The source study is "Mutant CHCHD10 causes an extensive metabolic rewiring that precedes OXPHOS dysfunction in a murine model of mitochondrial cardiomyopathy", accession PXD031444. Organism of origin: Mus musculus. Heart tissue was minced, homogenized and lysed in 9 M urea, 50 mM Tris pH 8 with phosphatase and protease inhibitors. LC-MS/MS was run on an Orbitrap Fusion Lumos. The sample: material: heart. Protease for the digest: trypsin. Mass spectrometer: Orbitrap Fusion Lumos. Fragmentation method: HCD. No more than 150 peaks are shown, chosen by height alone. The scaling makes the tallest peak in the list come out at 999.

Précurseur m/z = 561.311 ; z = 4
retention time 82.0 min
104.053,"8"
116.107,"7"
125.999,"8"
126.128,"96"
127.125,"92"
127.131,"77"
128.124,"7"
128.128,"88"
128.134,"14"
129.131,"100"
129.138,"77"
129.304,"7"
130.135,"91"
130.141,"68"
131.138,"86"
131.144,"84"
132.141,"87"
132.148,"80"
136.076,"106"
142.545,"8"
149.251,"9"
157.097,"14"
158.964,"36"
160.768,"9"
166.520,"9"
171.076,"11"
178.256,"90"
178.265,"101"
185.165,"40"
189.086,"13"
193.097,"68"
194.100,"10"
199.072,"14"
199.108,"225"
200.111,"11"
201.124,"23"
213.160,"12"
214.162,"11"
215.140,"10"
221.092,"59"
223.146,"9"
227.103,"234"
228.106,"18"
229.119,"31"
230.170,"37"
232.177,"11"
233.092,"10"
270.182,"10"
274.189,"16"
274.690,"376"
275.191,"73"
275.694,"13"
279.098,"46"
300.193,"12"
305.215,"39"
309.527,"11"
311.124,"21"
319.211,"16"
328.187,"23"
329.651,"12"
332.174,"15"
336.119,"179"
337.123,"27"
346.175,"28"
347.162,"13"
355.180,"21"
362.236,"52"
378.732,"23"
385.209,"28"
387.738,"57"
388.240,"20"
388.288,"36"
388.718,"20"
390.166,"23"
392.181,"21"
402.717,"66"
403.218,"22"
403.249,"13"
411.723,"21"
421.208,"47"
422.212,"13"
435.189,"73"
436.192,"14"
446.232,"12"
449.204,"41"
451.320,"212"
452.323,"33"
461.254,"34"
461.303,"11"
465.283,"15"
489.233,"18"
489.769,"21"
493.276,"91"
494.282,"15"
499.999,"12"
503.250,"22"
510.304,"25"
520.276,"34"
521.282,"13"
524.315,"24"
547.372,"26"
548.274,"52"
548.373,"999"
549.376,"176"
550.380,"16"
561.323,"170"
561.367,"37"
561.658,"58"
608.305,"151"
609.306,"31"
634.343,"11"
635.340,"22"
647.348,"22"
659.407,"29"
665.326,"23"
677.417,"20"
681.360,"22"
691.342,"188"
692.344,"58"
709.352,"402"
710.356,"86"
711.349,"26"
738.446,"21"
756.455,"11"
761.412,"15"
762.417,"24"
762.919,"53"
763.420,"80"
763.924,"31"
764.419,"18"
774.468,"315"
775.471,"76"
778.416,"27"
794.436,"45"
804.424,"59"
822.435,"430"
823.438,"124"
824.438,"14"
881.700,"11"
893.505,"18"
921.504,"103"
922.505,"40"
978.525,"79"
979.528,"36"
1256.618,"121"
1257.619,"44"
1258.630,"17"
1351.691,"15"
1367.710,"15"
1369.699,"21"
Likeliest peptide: [+304.2071]-GMN[+0.9840]TLVGYDLVPEPK[+304.2071]
Assignment confidence: secure, 99%
Next best: none
Modifications: a TMTpro tag on the N-terminus, deamidation on N3 and a TMTpro tag on K15; Elemental formula: C89[13C]14H166N18[15N]4O30S; Share of listed intensity explained: 80%; Bond coverage: 13 of 14; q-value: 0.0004; Protein match: Cytochrome c oxidase subunit 5A, mitochondrial (Cox5a, P12787); Order not shown by the fragments: Y8-D9
Peak assignments: M immonium = 104.05 | tag reporter = 126.13 | tag reporter = 127.13 | tag reporter = 127.13 | tag reporter = 128.12 | tag reporter = 128.13 | tag reporter = 128.13 | tag reporter = 129.13 | tag reporter = 129.14 | tag reporter = 130.14 | tag reporter = 130.14 | tag reporter = 131.14 | tag reporter = 131.14 | tag reporter = 132.14 | tag reporter = 132.15 | Y immonium = 136.08 | internal VG = 157.10 | internal LV-CO = 185.17 | internal GY-CO = 193.10 | internal GY-CO 13C = 194.10 | internal PE-CO = 199.11 | internal PE-CO 13C = 200.11 | internal DL-CO = 201.12 | internal LV = 213.16 | internal TL = 215.14 | internal GY = 221.09 | internal PE = 227.10 | internal PE 13C = 228.11 | internal DL = 229.12 | internal LVG = 270.18 | y2(2+) = 274.69 | y2(2+) 13C = 275.19 | y2(2+) 13C2 = 275.69 | internal YD = 279.10 | intact tag = 305.22 | internal DLV = 328.19 | internal GYD = 336.12 | internal GYD 13C = 337.12 | b1 = 362.24 | y4-H2O(2+) = 378.73 | y4(2+) = 387.74 | y4(2+) 13C = 388.24 | internal YDL = 392.18 | internal VGYD = 435.19 | internal VGYD 13C = 436.19 | internal GYDL = 449.20 | y1 = 451.32 | y1 13C = 452.32 | a2 = 465.28 | b2 = 493.28 | b2 13C = 494.28 | y2 = 548.37 | y2 13C = 549.38 | y2 13C2 = 550.38 | b3 = 608.31 | b3 13C = 609.31 | y3-H2O = 659.41 | y3 = 677.42 | a4 = 681.36 | b4-H2O = 691.34 | b4-H2O 13C = 692.34 | b4 = 709.35 | b4 13C = 710.36 | y4-H2O = 756.46 | y4 = 774.47 | y4 13C = 775.47 | a5 = 794.44 | b5-H2O = 804.42 | b5 = 822.44 | b5 13C = 823.44 | b5 13C2 = 824.44 | a6 = 893.51 | b6 = 921.50 | b6 13C = 922.51 | b7 = 978.53 | b7 13C = 979.53 | b9 = 1256.62 | b9 13C = 1257.62 | b9 13C2 = 1258.63 | b10-H2O = 1351.69 | b10 = 1369.70